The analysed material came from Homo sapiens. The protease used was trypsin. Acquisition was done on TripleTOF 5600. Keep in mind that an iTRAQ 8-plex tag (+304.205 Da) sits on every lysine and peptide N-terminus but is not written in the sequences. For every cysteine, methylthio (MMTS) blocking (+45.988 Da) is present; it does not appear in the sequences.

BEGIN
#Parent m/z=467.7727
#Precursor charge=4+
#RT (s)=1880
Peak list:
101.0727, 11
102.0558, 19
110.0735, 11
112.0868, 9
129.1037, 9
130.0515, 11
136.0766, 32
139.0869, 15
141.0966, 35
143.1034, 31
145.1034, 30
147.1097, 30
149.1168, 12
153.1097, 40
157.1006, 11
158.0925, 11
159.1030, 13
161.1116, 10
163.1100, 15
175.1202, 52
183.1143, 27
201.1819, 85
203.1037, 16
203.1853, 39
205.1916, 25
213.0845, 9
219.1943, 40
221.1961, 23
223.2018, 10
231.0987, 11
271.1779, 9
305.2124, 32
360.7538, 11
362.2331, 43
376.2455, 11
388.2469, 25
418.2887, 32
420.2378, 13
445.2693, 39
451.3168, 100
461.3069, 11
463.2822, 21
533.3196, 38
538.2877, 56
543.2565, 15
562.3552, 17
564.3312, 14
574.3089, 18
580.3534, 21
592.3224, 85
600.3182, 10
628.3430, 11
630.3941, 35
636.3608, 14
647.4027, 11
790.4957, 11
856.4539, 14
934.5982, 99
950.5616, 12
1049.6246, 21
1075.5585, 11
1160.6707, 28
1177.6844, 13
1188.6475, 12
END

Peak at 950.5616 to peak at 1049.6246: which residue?
The distance between the peaks is 99.0630, which fits the residue mass of valine (V), 99.0684.

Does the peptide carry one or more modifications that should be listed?
No, none to report.

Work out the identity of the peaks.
{"175.1202": "y1", "360.7538": "y3^2", "950.5616": "y5", "1049.6246": "y6", "1177.6844": "y7", "362.2331": "b1", "463.2822": "b2", "592.3224": "b3", "158.0925": "y1-NH3", "1160.6707": "y7-NH3", "445.2693": "b2-H2O", "574.3089": "b3-H2O", "564.3312": "a3", "102.0558": "immonium E", "112.0868": "immonium R-NH3", "305.2124": "intact tag"}

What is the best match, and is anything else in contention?
GTEVQVDDIKR
How sure: 0.99